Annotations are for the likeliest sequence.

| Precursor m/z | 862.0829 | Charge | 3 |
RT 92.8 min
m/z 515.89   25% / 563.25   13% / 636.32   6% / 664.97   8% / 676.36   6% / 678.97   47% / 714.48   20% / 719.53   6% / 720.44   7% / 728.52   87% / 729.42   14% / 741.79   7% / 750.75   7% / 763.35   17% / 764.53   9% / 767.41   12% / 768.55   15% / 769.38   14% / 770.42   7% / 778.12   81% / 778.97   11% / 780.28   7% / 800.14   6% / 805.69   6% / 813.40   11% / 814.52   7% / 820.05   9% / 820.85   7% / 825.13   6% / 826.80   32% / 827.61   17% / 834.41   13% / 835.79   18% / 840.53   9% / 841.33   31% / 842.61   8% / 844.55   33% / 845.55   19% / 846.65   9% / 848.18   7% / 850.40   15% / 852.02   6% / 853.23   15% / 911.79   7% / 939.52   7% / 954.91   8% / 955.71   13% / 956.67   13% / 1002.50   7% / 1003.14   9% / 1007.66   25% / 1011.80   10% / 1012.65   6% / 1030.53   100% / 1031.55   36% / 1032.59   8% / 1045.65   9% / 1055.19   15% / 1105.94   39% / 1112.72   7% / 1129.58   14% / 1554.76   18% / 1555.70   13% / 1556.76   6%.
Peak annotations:
- 515.89: y10^2+
- 563.25: y5 or b4
- 676.36: y6
- 678.97: b11^2+
- 719.53: b12-18^2+
- 728.52: b12^2+
- 763.35: y7
- 764.53: y7 iso1
- 778.12: b13^2+
- 780.28: y15^2+
- 813.40: b6
- 814.52: b6 iso1
- 826.80: b14^2+
- 834.41: y8
- 911.79: b16^2+
- 954.91: b17^2+
- 1011.80: y19^2+ or b18^2+
- 1030.53: y10
- 1031.55: y10 iso1
- 1055.19: b19^2+
- 1129.58: y11
- 1554.76: b13
- 1555.70: b13 iso1
Candidate sequences:
1. (cam)-FNDEHIPDSPFVVPVASLSDDAR (prob. 0.45)
2. FNDEH(cam)IPDSPFVVPVASLSDDAR (prob. 0.15)
3. FNDE(cam)HIPDSPFVVPVASLSDDAR (prob. 0.05)
Precursor neutral mass: 2583.227 Da

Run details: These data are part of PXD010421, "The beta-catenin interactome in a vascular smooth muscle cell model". The sample was sourced from Rattus norvegicus. The sample: strain: A10 (ATCC CRL-1476); material: aortic vascular smooth muscle cells; medium: high glucose DMEM with 10% fetal bovine serum; treatment: anti-beta-catenin antibody pull-down; extract: immunoprecipitate eluate. The protease here was trypsin. Instrument: LTQ Orbitrap Elite; fragmentation: CID. The fragment scans are low resolution (about ±0.5 m/z).